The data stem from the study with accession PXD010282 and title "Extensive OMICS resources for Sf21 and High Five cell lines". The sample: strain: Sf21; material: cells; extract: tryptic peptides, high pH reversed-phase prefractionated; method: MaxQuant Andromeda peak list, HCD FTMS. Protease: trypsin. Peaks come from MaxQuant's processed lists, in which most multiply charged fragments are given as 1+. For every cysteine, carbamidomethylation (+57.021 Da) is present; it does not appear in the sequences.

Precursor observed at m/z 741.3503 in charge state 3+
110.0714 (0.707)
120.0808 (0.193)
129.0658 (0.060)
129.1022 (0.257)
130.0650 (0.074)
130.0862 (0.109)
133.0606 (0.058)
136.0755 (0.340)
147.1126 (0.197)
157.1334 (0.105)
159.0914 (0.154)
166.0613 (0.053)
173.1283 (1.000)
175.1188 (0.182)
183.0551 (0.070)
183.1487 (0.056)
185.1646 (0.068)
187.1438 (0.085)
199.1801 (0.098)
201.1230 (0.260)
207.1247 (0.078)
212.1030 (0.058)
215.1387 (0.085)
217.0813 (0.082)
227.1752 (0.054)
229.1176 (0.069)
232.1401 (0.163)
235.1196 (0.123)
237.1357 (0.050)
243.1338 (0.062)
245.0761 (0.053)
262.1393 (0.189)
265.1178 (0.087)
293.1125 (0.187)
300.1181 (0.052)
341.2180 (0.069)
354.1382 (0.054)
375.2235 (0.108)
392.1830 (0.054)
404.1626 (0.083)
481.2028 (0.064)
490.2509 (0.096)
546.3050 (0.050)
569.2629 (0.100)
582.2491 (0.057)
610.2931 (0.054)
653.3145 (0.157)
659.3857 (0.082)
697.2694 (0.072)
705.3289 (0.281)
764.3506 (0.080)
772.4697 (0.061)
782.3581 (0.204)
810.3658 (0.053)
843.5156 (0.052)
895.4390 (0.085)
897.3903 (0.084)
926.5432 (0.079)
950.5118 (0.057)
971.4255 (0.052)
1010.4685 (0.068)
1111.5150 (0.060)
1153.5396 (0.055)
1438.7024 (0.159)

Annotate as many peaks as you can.
- 147.1126: y1 +K
- 262.1393: y2 +D
- 375.2235: y3 +I
- 490.2509: y4 +D
- 653.3145: y5 +Y
- 895.4390: y7 +LE
- 201.1230: b2 +TV
- 782.3581: b7
- 897.3903: b8 +D
- 1010.4685: b9 +I
- 1111.5150: b10 +T
- 129.1022: y1-18
- 130.0862: y1-17
- 764.3506: b7-18
- 173.1283: a2
- 187.1438: internal IT-28
- 215.1387: internal IT
- 217.0813: internal TD
- 229.1176: internal EV
- 237.1357: internal VH
- 243.1338: internal LE
- 245.0761: internal DE
- 265.1178: internal EY-28
- 293.1125: internal EY
- 354.1382: internal HTD
- 392.1830: internal YDI
- 481.2028: internal DEVH
- 110.0714: H immonium
- 136.0755: Y immonium

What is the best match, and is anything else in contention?
TVDEVHTDITDTLEYDIDK [near certain, 99%]